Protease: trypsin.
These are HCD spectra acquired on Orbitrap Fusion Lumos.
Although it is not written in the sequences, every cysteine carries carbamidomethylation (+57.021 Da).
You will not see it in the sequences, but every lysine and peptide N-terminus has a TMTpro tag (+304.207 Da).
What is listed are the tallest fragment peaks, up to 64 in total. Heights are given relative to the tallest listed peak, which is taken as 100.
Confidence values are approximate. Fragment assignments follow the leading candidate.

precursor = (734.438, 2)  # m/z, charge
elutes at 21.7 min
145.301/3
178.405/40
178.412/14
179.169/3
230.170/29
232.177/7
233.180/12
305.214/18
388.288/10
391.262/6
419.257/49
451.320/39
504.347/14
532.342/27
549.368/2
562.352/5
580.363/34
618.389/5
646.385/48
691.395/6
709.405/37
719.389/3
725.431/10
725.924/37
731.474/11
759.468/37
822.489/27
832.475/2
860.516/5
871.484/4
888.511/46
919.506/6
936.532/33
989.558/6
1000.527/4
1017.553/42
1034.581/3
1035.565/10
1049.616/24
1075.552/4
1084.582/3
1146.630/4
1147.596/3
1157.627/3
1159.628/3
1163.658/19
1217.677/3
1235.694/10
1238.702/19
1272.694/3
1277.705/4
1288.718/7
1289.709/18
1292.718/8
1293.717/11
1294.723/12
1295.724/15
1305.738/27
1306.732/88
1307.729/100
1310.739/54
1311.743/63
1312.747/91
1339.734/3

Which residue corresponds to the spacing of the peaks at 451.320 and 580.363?
For a gap of 129.043, the match is glutamate (E), with residue mass 129.043.

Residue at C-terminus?
K (lysine).

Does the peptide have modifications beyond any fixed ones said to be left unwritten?
None.

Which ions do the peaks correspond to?
451.320: y1
580.363: y2
709.405: y3
822.489: y4
936.532: y5
1049.616: y6
419.257: b1
532.342: b2
646.385: b3
759.468: b4
888.511: b5
1017.553: b6
562.352: y2-H2O
691.395: y3-H2O
919.506: y5-NH3
871.484: b5-NH3
1000.527: b6-NH3
391.262: a1
504.347: a2
618.389: a3
731.474: a4
860.516: a5
989.558: a6
725.431: precursor-H2O++
725.924: precursor-NH3++
305.214: cleaved tag

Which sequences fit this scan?
NLNLEEK
Reliability: 0.99
Other candidates: none close

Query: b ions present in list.
b1, b2, b3, b4, b5 and b6.

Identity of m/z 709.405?
The signal at m/z 709.405 is annotated y3: the last 3 residues (EEK), charge 1+.